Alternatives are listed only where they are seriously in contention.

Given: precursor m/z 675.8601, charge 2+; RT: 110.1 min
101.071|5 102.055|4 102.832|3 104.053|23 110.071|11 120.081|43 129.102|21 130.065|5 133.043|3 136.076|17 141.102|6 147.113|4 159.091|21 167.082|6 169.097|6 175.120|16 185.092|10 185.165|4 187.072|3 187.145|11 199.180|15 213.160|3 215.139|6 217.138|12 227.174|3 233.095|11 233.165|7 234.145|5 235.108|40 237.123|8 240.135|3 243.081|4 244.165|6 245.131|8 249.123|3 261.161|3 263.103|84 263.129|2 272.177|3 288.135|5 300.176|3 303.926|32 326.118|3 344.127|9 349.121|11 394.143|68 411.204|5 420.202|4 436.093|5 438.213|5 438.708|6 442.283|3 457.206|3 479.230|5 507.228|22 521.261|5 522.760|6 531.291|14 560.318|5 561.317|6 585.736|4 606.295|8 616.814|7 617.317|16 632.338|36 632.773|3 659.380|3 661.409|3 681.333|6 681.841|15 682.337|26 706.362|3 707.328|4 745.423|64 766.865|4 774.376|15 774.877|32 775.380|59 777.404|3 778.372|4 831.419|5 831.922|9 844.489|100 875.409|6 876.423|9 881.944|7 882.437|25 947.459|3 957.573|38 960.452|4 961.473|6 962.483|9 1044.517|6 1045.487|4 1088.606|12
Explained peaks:
- y1, 175.120
- y4, 531.291
- y5, 632.338
- y6, 745.423
- y7, 844.489
- y8, 957.573
- y9, 1088.606
- b2, 263.103
- b3, 394.143
- b4, 507.228
- b5, 606.295
- a2, 235.108
- a4, 479.230
- int IV-CO, 185.165
- int LT-CO, 187.145
- int IV, 213.160
- int LT, 215.139
- int MI-CO, 217.138
- int MI, 245.131
- immonium E, 102.055
- immonium M, 104.053
- immonium F, 120.081
Peptide matches:
- DFMIVLTNLER (99%)
Modified residues: none | Mass error: +3.2 ppm | Intensity explained: 51% | Bonds covered: 7 of 10 | From protein: Laminin subunit alpha-2 (Lama2, Q60675) | Observed mass: 1349.706 Da | Order not fixed by the main ion series: D1-F2, N8-E10

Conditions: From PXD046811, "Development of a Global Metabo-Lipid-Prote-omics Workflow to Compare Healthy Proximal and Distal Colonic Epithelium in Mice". Sampled organism(s): Mus musculus. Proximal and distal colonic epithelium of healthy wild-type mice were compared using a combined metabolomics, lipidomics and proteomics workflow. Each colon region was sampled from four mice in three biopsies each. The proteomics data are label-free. Sample conditions: genotype: wild type; health: healthy. Proteolytic enzyme: trypsin. Instrument and fragmentation method: Q Exactive HF-X, HCD.